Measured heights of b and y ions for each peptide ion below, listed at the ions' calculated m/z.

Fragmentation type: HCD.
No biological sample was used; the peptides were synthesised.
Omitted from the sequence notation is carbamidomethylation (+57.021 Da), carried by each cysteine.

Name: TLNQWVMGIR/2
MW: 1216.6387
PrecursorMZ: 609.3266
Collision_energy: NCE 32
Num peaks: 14
175.119 218 y1
215.139 999 b2
288.203 13 y2
329.182 24 b3
345.224 96 y3
445.239 42 y7^2
457.241 19 b4
476.265 113 y4
575.333 140 y5
742.388 8 b6
761.413 129 y6
889.471 69 y7
1003.514 452 y8
1116.598 1 y9

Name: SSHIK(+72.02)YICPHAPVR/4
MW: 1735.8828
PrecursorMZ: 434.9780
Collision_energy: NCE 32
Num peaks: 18
175.071 136 b2
175.119 999 y1
186.124 54 y3^2
274.187 15 y2
290.172 693 y5^2
312.130 504 b3
317.173 31 y8^3
338.698 418 y6^2
371.240 476 y3
425.214 385 b4
442.277 329 y4
579.336 146 y5
579.784 840 b9^2
625.330 334 b5
656.845 51 y10^2
676.389 844 y6
683.832 21 b11^2
788.394 104 b6

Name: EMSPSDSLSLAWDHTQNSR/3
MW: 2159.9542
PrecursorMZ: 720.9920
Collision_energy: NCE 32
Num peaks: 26
175.119 999 y1
261.090 64 b2
348.122 31 b3
371.683 3 y6^2
376.194 17 y3
429.197 99 y7^2
504.252 18 y4
522.236 9 y8^2
557.755 34 y9^2
614.297 15 y10^2
657.813 93 y11^2
714.355 46 y12^2
742.359 111 y6
757.871 52 y13^2
857.386 77 y7
858.900 98 y15^2
893.391 18 b16^2
907.427 138 y16^2
950.943 34 y17^2
1016.463 3 y18^2
1043.465 75 y8
1047.466 38 b10
1114.502 63 y9
1227.587 30 y10
1314.619 20 y11
1427.703 35 y12

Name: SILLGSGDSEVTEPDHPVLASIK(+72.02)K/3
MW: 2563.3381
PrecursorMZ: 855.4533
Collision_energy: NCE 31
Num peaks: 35
147.113 198 y1
201.123 999 b2
314.207 739 b3
347.229 169 y2
427.292 93 b4
460.313 45 y3
464.297 3 y8^2
484.313 6 b5
532.827 16 y9^2
547.345 41 y4
618.382 105 y5
638.867 136 y11^2
703.388 61 y12^2
731.466 82 y6
753.912 21 y13^2
803.446 194 y14^2
830.535 29 y7
867.967 34 y15^2
911.483 75 y16^2
927.587 143 y8
959.468 12 b10
968.997 43 y17^2
1009.507 9 b20^2
1041.023 116 y19^2
1064.646 73 y9
1069.534 392 y20^2
1109.566 9 b22^2
1126.076 97 y21^2
1179.673 3 y10
1182.618 102 y22^2
1276.726 276 y11
1405.769 22 y12
1506.816 132 y13
1605.885 13 y14
1821.959 5 y16

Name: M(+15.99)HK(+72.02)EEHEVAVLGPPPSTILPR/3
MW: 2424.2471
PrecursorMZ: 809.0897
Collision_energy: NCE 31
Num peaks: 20
175.119 37 y1
243.112 2 b3^2
249.674 1 y4^2
272.172 74 y2
385.256 41 y3
392.240 129 y7^2
440.766 840 y8^2
489.293 2 y9^2
498.340 14 y4
599.388 27 y5
639.793 21 b10^2
686.420 38 y6
743.303 3 b5
773.372 12 b13^2
783.472 270 y7
880.525 999 y8
906.504 1 y17^2
964.465 4 b17^2
1278.578 1 b10
1545.737 60 b13

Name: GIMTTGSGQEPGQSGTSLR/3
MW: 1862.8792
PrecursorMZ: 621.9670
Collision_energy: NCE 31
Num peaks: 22
171.113 165 b2
175.119 999 y1
238.645 39 y4^2
267.156 18 y5^2
288.203 13 y2
302.153 81 b3
375.235 53 y3
403.201 87 b4
451.738 509 y9^2
533.304 230 y5
561.270 125 b6
580.289 24 y11^2
620.336 424 y6
748.395 61 y7
805.416 262 y8
833.382 20 b9
847.394 34 y17^2
902.469 588 y9
962.425 51 b10
1031.512 94 y10
1116.499 6 b12
1360.645 40 y14